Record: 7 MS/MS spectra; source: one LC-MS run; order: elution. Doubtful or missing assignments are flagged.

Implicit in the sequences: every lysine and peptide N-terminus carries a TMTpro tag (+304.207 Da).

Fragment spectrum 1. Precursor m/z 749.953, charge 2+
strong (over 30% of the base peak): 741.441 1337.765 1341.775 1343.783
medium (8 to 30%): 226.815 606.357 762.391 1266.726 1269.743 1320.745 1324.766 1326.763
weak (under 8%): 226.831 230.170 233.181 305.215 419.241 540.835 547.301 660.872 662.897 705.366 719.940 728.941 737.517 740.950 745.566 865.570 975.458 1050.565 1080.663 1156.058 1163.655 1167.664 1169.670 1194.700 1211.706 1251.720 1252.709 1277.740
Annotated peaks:
mz,ion
419.241,y3
547.301,y5
705.366,y7
762.391,y8
737.517,b1
865.570,b3
1080.663,b6
540.835,b6 2+
1211.706,b7
606.357,b7 2+
1324.766,b8
662.897,b8 2+
740.950,precursor-H2O 2+
741.441,precursor-NH3 2+
305.215,intact tag
Proposed peptides:
1) KGASGAMIR [near certain]

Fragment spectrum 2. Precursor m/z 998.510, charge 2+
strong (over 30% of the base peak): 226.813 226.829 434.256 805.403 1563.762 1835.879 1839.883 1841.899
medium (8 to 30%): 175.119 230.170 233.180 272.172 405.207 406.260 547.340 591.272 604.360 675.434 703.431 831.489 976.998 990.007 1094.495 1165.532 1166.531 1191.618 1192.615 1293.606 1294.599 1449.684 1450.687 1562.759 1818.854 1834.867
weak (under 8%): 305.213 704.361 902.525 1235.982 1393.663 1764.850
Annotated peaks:
mz,ion
175.119,y1
405.207,y3
591.272,y5
704.361,y6
805.403,y7
1094.495,y10
1165.532,y11
1449.684,y14
1562.759,y15
434.256,b1
547.340,b2
604.360,b3
703.431,b4
831.489,b5
902.525,b6
1191.618,b9
406.260,a1
675.434,a4
305.213,intact tag
1192.615,b9 13C
1563.762,y15 13C
Proposed peptides:
1) ELGVQASSDTIGETER [near certain]

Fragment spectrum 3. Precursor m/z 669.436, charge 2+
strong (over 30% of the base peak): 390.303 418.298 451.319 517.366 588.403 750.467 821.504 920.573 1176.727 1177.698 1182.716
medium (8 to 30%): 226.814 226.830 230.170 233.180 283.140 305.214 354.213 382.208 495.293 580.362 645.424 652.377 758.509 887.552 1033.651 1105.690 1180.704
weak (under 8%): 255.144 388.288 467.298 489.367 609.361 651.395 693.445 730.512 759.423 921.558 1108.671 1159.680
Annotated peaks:
mz,ion
451.319,y1
580.362,y2
693.445,y3
750.467,y4
821.504,y5
920.573,y6
418.298,b1
517.366,b2
588.403,b3
645.424,b4
758.509,b5
887.552,b6
390.303,a1
489.367,a2
730.512,a5
305.214,intact tag
Proposed peptides:
1) IVAGIEK [toss-up]
2) IVAGLEK [long shot]
3) LVAGLEK [long shot]
Mass alone cannot separate the I and L versions.

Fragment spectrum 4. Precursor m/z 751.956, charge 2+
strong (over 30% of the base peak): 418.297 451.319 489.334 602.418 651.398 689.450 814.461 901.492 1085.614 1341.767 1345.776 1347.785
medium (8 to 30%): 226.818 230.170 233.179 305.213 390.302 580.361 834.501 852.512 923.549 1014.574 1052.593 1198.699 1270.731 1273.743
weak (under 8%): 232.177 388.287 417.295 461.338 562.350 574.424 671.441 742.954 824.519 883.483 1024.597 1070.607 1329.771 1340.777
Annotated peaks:
mz,ion
451.319,y1
580.361,y2
651.398,y3
814.461,y4
901.492,y5
1014.574,y6
1085.614,y7
418.297,b1
489.334,b2
602.418,b3
689.450,b4
852.512,b5
923.549,b6
1052.593,b7
562.350,y2-H2O
883.483,y5-H2O
671.441,b4-H2O
834.501,b5-H2O
390.302,a1
461.338,a2
574.424,a3
824.519,a5
1024.597,a7
742.954,precursor-H2O 2+
305.213,intact tag
Proposed peptides:
1) LALSYAEK [near certain]

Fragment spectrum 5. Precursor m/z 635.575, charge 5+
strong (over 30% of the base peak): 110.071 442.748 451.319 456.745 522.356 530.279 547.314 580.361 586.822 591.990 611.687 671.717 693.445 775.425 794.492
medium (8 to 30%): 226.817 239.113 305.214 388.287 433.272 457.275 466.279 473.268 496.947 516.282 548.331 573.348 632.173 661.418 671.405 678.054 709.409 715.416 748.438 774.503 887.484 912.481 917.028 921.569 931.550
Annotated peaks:
mz,ion
451.319,y1
580.361,y2
693.445,y3
794.492,y4
931.550,y5
466.279,y5 2+
671.405,y9 2+
433.272,b1
547.314,b2
775.425,b4
912.481,b5
456.745,b5 2+
530.279,b6 2+
586.822,b7 2+
573.348,b9 3+
917.028,b10 2+
611.687,b10 3+
715.416,b13 3+
748.438,b14 3+
457.275,y5-H2O 2+
632.173,precursor-NH3 5+
239.113,internal HT
548.331,internal KD
661.418,internal IKD
774.503,internal IIKD
110.071,imm. H
305.214,intact tag
Proposed peptides:
1) QNLDHFIIKDPTLVHTLEK [near certain]

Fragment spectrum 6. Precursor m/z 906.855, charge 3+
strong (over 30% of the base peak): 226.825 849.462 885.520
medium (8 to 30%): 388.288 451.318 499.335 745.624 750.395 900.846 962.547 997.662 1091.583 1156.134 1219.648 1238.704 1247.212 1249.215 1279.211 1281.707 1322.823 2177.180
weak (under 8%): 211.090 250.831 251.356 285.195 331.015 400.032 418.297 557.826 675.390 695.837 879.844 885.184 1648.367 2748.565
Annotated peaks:
mz,ion
451.318,y1
997.662,y3
499.335,y3 2+
750.395,b5
849.462,b6
962.547,b7
1091.583,b8
1219.648,b9
1322.823,y6-CH4SO
885.520,precursor-CH4SO 3+
900.846,precursor-H2O 3+
Proposed peptides:
1) GASTEVLEQIM[Oxidation]ELNKK [very likely]

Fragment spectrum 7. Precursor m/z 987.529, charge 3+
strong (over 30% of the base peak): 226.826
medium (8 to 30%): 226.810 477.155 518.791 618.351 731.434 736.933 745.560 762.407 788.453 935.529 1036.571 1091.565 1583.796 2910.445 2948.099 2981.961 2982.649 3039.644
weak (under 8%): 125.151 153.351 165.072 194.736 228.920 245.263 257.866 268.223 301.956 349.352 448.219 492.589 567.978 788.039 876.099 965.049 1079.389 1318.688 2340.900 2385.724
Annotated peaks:
mz,ion
762.407,y8
1091.565,y11
1318.688,y13
618.351,b3
731.434,b4
788.453,b5
935.529,b6
1036.571,b7
1583.796,y16-NH3
Proposed peptides:
1) QNALGFTPLNPANNLSELTATAATAR [very likely]

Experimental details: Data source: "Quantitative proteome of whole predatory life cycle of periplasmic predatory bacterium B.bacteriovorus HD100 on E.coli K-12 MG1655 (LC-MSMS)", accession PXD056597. Sample origin: Bdellovibrio bacteriovorus HD100. Recorded for this sample: strain: HD100 and K-12 MG1655; material: cell pellet; genotype: wild type; medium: Ca/HEPES buffer. The digestion used trypsin. Mass spectrometer used: Orbitrap Fusion Lumos.